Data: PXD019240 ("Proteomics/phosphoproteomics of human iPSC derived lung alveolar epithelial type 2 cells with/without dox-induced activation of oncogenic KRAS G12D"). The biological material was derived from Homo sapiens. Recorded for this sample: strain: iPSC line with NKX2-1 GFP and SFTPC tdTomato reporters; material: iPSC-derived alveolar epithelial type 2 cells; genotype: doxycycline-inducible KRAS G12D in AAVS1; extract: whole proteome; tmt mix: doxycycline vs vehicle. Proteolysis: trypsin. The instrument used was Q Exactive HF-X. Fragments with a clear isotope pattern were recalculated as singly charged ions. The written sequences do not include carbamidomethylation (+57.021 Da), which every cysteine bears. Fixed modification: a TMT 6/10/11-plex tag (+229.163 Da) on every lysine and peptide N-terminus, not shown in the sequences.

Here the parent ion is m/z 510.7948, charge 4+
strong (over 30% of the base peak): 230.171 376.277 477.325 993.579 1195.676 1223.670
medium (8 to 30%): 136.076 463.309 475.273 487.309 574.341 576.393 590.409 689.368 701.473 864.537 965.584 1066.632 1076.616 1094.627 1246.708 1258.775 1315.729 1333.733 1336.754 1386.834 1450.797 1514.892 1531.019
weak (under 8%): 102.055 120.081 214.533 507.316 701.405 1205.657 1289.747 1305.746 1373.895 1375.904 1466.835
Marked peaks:
376.28	y1+ +K
463.31	y2+ +S
576.39	y3+ +L
1466.84	y9+
475.27	b3+ +SAS
574.34	b4+ +V
689.37	b5+ +D
1246.71	b8+ +AEK
1333.73	b9+ +S
1315.73	b9-H2O+
1305.75	a9+
102.06	Imm-E
230.17	intact tag
Putative IDs: {"SASVDAEKSMLSK": "99%"}
Chemical formula: C79[13C]12H157N18[15N]3O28S
Calculated mass: 2039.1541 Da
Mass error: -2.0 ppm
Cleavages seen: 8 of 12
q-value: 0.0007
Neutral mass: 2039.150 Da